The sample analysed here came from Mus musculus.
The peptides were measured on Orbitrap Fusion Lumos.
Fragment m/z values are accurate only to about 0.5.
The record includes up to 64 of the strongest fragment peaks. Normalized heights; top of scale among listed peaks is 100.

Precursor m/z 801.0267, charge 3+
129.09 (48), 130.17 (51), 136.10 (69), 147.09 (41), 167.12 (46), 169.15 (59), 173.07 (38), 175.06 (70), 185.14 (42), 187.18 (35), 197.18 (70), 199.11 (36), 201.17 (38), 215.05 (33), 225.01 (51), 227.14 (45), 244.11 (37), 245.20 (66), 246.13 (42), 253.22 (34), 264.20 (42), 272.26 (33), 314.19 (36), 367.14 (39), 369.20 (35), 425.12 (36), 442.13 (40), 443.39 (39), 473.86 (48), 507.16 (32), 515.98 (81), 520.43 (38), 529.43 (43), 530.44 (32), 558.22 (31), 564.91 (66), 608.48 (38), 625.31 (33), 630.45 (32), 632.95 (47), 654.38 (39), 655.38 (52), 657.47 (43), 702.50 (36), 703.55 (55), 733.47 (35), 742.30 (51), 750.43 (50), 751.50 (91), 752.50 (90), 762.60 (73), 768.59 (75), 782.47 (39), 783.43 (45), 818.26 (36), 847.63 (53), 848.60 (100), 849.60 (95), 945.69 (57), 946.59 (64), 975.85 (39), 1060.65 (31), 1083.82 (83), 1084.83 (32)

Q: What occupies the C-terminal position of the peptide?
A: It is arginine (R).

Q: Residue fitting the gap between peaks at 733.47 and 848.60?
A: The distance between the peaks is 115.13, which fits the residue mass of aspartate (D), 115.03.

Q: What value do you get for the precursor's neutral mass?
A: M = (m/z − 1.00728) × 3 = 2400.058 Da.

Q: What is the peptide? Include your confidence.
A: HSETTLVNIYDLS[Phospho]DEDTGRR
Est. probability: 90%

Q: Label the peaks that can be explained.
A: 848.60 (y7) | 768.59 (precursor-H3PO4+++) | 175.06 (y1) | 197.18 (a2) | 136.10 (imm. Y) | 225.01 (b2) | 733.47 (y6)